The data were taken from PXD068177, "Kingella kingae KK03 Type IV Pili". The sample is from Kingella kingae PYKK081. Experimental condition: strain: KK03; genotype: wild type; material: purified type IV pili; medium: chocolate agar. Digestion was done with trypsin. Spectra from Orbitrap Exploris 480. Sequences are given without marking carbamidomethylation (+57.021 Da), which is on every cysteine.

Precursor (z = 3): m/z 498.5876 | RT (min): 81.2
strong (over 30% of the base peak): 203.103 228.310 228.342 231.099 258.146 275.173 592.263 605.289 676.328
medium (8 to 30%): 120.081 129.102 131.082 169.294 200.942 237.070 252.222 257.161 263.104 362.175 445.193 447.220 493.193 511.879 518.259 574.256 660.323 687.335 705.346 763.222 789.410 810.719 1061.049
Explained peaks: 275.17 [y2] | 447.22 [y4] | 518.26 [y5] | 605.29 [y6] | 676.33 [y7] | 789.41 [y8] | 231.10 [b2] | 493.19 [b4] | 592.26 [b5] | 705.35 [b6] | 129.10 [y1-H2O] | 257.16 [y2-H2O] | 258.15 [y2-NH3] | 574.26 [b5-H2O] | 687.34 [b6-H2O] | 203.10 [a2] | 263.10 [FD internal] | 120.08 [immonium F]
Proposed sequence: TEFDVILASAGDQK
P(correct): 99%
Modified residues: none | Molecular formula: C65H104N16O24 | Precursor mass error: +0.0 ppm | Matched intensity: 63% | Cleavages seen: 9 of 13 | Protein match: Large ribosomal subunit protein bL12 (rplL, A0AAX2J1S2)